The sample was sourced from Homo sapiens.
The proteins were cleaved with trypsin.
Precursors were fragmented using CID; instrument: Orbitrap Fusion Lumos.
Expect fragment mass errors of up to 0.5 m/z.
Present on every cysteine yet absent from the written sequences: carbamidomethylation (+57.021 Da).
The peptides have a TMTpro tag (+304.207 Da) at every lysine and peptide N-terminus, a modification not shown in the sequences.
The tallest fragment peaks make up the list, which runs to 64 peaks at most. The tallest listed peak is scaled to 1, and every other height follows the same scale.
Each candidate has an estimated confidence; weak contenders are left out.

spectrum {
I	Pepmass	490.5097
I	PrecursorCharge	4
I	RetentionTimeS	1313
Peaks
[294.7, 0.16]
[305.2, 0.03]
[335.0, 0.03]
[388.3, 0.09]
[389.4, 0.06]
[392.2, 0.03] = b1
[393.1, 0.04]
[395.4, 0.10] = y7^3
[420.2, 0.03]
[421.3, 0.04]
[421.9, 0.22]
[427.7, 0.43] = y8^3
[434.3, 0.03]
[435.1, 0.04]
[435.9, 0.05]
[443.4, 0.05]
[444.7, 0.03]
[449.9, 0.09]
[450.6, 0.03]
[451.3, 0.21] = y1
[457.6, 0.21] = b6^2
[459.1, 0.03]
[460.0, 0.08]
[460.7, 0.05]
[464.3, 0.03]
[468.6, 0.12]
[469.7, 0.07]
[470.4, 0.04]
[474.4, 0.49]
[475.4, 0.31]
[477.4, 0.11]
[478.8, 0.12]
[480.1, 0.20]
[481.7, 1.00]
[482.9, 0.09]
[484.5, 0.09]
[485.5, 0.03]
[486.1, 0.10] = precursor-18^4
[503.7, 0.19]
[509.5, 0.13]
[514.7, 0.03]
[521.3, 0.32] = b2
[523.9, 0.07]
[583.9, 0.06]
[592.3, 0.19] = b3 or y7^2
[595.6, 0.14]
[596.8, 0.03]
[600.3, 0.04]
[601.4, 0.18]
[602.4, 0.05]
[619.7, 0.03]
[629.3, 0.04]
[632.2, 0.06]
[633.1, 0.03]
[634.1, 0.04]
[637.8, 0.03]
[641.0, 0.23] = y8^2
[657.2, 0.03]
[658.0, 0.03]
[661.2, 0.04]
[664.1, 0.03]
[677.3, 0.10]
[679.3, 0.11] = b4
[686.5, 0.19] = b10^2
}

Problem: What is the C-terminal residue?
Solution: Lysine, symbol K.

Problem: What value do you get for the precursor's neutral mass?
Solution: By the relation M = (m/z − 1.00728) × 4, M is 1958.010 Da.

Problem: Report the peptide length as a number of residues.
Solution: The peptide has 12 residues.

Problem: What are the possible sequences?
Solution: SEASPHENTNHK
Assignment confidence: confident